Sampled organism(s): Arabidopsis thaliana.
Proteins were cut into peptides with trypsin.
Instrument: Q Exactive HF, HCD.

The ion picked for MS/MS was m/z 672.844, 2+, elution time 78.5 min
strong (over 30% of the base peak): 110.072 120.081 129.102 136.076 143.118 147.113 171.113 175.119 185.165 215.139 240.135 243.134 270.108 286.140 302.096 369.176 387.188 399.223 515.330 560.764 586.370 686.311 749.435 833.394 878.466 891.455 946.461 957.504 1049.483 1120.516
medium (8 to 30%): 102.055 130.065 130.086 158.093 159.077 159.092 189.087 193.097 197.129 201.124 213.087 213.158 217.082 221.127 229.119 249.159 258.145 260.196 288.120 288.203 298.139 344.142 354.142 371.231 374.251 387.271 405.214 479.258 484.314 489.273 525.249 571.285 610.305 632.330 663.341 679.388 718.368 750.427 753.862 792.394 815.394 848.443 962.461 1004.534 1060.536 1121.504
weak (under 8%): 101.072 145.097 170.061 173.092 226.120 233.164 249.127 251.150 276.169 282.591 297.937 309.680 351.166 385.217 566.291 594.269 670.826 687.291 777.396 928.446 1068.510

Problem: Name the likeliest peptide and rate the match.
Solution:
* GLDILFDGETHK (confidence 99%)

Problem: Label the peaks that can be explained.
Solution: y1 147.11 | y3 385.22 | y5 571.29 | y6 686.31 | y8 946.46 | b2 171.11 | b3 286.14 | b4 399.22 | y1-H2O 129.10 | y1-NH3 130.09 | y8-H2O 928.45 | a2 143.12 | a3 258.15 | a4 371.23 | internal GET-H2O 270.11 | internal GET 288.12 | internal DGE 302.10 | internal DILF 489.27 | imm(E) 102.06 | imm(H) 110.07 | imm(F) 120.08

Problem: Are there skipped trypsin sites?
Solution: Missed sites: 0.